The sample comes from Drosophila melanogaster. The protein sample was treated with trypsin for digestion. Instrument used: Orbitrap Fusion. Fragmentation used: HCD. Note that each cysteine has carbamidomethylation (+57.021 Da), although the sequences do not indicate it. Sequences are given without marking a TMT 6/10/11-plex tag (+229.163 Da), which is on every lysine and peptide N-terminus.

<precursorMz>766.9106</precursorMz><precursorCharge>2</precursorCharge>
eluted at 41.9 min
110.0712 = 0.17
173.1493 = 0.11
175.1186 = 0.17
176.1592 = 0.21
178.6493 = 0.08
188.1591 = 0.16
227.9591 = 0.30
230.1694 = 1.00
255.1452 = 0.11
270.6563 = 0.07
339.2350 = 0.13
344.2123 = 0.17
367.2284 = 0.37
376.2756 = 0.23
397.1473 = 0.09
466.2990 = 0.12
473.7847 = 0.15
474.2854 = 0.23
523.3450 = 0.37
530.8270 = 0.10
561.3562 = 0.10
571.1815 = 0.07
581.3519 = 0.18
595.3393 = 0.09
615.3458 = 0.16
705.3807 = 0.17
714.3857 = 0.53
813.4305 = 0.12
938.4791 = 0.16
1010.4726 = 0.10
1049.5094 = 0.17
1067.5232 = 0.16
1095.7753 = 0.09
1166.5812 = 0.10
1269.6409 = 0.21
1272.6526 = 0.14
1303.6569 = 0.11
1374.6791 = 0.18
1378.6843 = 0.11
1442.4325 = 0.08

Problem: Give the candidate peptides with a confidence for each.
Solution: HVEEGNDFK - almost certain

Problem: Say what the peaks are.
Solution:
376.2756  y1
523.3450  y2
938.4791  y6
1067.5232  y7
1166.5812  y8
367.2284  b1
466.2990  b2
595.3393  b3
1010.4726  b7
1049.5094  y7-18
339.2350  a1
110.0712  imm. H
230.1694  intact tag

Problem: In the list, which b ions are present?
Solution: b1, b2, b3 and b7.

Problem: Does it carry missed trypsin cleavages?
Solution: No site was missed.

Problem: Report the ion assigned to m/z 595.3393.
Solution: The peak at m/z 595.3393 is the ion b3, which here means the first 3 residues (HVE), charge 1+.

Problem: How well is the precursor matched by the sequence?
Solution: Referenced to the computed m/z of 766.9091, the error is +2.0 ppm.